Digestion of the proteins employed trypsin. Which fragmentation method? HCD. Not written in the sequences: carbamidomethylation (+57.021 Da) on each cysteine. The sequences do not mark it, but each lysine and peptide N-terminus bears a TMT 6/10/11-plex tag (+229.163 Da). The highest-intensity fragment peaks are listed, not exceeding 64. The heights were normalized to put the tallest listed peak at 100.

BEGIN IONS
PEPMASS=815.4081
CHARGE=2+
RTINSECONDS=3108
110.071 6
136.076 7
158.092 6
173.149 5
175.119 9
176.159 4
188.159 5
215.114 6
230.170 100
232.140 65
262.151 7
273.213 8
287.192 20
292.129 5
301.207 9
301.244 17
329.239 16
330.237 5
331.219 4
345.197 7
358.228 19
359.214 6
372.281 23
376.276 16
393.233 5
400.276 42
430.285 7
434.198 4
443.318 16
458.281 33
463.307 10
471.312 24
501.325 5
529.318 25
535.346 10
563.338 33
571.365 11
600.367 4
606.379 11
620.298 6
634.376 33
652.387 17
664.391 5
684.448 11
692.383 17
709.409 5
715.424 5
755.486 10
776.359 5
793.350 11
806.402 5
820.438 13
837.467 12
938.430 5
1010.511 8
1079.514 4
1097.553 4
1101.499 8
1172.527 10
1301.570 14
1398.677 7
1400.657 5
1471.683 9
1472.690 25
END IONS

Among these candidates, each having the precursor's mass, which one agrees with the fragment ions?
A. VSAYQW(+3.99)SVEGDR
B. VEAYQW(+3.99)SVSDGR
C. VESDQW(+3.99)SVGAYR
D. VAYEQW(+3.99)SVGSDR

The peptide is VEAYQW(+3.99)SVSDGR (B). Ion matches (b and y): 3 for A, 16 for B, 5 for C and 12 for D.

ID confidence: fairly high, 90%
Annotation:
136.076	immonium Y
158.092	y1-NH3
175.119	y1
215.114	y2-NH3
230.170	intact tag
232.140	y2
301.244	a1
329.239	b1
430.285	a2
434.198	y4
458.281	b2
501.325	a3
529.318	b3
620.298	y6
664.391	a4
692.383	b4
793.350	y7-NH3
806.402	parent-H2O^2
820.438	b5
938.430	y8
1010.511	b6
1097.553	b7
1101.499	y9
1172.527	y10
1301.570	y11
1398.677	b10